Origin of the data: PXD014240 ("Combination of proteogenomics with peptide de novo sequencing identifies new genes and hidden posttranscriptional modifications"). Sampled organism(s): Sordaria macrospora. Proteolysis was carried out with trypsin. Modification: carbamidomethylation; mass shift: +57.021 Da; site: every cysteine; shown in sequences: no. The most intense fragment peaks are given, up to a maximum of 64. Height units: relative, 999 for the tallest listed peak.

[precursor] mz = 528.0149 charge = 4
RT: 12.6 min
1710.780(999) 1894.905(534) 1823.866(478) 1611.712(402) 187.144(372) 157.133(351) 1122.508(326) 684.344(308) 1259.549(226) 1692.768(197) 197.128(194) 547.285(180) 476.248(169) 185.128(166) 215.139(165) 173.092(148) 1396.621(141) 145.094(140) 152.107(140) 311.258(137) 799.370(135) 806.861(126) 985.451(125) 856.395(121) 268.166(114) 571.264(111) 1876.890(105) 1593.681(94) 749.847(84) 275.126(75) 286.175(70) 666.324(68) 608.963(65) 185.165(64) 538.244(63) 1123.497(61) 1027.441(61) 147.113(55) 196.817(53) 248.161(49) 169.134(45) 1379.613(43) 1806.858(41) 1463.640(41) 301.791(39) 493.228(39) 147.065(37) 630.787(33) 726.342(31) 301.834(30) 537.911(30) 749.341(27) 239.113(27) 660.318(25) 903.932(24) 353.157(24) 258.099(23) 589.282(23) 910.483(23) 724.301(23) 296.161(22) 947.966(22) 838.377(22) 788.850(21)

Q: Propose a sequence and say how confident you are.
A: LTAIVNTHHHWDHAGGNTK
Certainty: very strong, 99%

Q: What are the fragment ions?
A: y1 = 147.113; AI-CO internal = 157.133; y3-NH3^2 = 173.092; AI internal = 185.128; a2 = 187.144; b2-H2O = 197.128; b2 = 215.139; TH internal = 239.113; y2 = 248.161; b3-H2O = 268.166; HH internal = 275.126; b3 = 286.175; NTH internal = 353.157; y5 = 476.248; y9^2 = 493.228; y14^3 = 537.911; y6 = 547.285; y7-H2O = 666.324; y7 = 684.344; y13^2 = 749.341; y8 = 799.370; y16-NH3^2 = 903.932; y17^2 = 947.966; y9 = 985.451; y10 = 1122.508; y11 = 1259.549; y12-NH3 = 1379.613; y12 = 1396.621; y14 = 1611.712; y15-H2O = 1692.768; y15 = 1710.780; y16-NH3 = 1806.858; y16 = 1823.866; y17-H2O = 1876.890; y17 = 1894.905

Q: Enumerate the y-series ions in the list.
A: y1, y2, y5, y6, y7, y8, y9, y10, y11, y12, y13, y14, y15, y16 and y17.

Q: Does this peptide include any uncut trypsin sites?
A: No missed cleavages.

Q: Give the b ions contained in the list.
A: b2 and b3.

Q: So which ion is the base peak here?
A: Identity of m/z 1710.780: y15 - the last 15 residues (VNTHHHWDHAGGNTK), charge 1+.